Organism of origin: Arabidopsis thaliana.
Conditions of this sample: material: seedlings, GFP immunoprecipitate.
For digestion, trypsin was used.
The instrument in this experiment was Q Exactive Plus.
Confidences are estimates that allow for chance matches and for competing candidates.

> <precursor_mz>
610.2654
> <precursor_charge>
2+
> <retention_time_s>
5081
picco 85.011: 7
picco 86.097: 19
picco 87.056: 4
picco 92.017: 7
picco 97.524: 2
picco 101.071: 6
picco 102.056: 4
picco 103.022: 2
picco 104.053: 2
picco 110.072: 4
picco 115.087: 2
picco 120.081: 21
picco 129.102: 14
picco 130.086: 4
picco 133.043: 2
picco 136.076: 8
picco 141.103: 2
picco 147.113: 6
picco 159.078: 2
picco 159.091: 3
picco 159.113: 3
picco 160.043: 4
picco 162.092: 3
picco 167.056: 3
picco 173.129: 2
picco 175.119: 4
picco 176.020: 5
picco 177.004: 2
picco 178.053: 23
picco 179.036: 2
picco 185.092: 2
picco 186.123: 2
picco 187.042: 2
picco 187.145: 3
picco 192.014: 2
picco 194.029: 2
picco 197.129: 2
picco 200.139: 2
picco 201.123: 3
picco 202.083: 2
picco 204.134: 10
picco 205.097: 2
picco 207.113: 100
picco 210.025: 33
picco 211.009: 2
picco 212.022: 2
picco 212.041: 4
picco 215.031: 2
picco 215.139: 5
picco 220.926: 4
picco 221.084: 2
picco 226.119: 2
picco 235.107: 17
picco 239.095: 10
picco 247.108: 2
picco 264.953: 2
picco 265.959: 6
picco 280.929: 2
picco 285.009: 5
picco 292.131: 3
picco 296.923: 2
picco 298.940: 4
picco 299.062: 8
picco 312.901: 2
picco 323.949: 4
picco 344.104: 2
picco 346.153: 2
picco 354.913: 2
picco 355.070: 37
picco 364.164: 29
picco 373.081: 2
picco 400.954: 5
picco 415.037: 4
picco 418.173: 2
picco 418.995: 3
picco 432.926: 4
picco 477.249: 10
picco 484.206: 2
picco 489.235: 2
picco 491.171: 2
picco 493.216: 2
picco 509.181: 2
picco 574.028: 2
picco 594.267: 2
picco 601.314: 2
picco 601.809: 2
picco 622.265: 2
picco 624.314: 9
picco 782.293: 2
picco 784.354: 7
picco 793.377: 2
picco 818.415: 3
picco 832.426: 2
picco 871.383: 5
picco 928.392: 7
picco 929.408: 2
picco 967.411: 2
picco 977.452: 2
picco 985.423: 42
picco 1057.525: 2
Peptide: SFGGSC(+57.02)FIC(+57.02)GK, probability 99%
Monoisotopic mass: 1218.5162 Da; Share of listed intensity explained: 50%; Bond coverage: 9 of 10
Ion assignments:
86.097  imm(L/I)
120.081  imm(F)
129.102  y1-18
130.086  y1-17
133.043  imm(C(cam))
147.113  y1
186.123  y2-18
202.083  internal GGS
204.134  y2
205.097  internal FG
207.113  a2
235.107  b2
292.131  b3
346.153  y3-18
364.164  y3
418.173  b5-18
477.249  y4
484.206  y9-18(2+)
493.216  y9(2+)
624.314  y5
784.354  y6
871.383  y7
928.392  y8
967.411  y9-18
985.423  y9